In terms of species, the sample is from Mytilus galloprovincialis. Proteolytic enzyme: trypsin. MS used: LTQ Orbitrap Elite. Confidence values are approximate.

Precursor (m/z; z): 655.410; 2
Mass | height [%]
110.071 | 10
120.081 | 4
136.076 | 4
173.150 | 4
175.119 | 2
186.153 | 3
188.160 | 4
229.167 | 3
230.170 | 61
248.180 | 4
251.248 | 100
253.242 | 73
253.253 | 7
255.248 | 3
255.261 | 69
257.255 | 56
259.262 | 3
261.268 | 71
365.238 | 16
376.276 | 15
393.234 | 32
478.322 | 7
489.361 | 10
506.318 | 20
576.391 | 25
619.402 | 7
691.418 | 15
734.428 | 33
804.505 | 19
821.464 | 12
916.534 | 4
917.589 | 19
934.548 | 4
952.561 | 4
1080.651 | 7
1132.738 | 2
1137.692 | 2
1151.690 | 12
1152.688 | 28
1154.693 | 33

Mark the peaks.
immonium Y at 136.076, whole tag at 230.170, a1 at 365.238, y1 at 376.276, b1 at 393.234, a2 at 478.322, y2 at 489.361, b2 at 506.318, y3 at 576.391, b3 at 619.402, y4 at 691.418, b4 at 734.428, y5 at 804.505, b5 at 821.464, b6-H2O at 916.534, y6 at 917.589, b6 at 934.548

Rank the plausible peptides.
  [+229.1629]-YILDSLK[+229.1629] - high, 99%

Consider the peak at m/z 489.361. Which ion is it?
The peak at m/z 489.361 is y2: the last 2 residues (LK), charge 1+.

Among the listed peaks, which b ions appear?
b1, b2, b3, b4, b5 and b6.